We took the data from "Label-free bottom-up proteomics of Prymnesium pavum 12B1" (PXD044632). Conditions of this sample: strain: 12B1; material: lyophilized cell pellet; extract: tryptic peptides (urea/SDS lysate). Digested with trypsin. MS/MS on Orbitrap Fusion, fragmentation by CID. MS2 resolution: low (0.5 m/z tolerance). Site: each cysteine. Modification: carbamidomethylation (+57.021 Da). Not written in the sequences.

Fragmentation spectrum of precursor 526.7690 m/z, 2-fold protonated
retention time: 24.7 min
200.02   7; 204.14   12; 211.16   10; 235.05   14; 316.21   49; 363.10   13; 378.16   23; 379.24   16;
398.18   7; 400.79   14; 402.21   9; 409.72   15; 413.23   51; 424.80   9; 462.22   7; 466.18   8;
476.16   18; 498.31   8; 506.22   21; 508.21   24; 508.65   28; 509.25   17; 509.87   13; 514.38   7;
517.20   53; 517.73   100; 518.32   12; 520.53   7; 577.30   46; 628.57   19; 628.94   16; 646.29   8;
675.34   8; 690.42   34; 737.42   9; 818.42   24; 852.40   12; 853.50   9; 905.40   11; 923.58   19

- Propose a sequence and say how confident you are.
  #1 FSQLAQSSGK (99%)

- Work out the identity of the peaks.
  y(2) 204.14
b(2) 235.05
b(3) 363.10
y(4) 378.16
y(8)++ 409.72
b(4) 476.16
y(5) 506.22
precursor-H2O++ 517.73
y(6) 577.30
b(6) 675.34
y(7) 690.42
y(8) 818.42
y(9) 905.40

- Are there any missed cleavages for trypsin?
  Count: 0.

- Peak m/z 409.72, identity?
  The peak at m/z 409.72 belongs to y(8)++, i.e. the last 8 residues (QLAQSSGK), charge 2+.

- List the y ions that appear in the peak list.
  y2, y4, y5, y6, y7, y8 and y9.

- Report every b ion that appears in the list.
  b2, b3, b4 and b6.